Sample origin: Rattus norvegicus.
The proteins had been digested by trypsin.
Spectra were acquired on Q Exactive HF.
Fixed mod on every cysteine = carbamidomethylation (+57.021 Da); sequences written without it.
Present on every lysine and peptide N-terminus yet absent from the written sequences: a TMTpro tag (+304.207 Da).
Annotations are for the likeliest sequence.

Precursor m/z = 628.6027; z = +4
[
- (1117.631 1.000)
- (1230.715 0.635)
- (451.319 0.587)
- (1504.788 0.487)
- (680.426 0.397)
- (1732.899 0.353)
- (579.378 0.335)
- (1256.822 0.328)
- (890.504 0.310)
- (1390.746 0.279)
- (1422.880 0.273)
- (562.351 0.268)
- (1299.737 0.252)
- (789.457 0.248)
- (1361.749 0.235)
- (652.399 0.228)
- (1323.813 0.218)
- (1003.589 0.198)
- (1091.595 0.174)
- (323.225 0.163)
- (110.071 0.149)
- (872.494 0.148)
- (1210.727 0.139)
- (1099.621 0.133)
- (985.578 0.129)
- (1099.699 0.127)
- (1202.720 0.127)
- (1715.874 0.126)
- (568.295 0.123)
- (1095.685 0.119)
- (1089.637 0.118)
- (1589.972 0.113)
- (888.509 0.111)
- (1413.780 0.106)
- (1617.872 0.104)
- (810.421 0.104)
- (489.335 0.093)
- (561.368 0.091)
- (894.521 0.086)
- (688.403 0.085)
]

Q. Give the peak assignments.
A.
  451.319 y1
  579.378 y2
  680.426 y3
  894.521 y5
  489.335 b2
  652.399 b3
  789.457 b4
  890.504 b5
  1003.589 b6
  1117.631 b7
  1230.715 b8
  1390.746 b9
  1504.788 b10
  1617.872 b11
  1732.899 b12
  561.368 y2-H2O
  562.351 y2-NH3
  872.494 b5-H2O
  985.578 b6-H2O
  1099.621 b7-H2O
  1715.874 b12-NH3
  1089.637 a7
  1202.720 a8
  110.071 imm. H

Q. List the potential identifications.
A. AIYHTLNLCNIDVTQK
ID confidence: confident

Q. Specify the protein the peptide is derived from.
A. V-type proton ATPase 116 kDa subunit a 1 (Atp6v0a1, P25286), residues 302 to 317.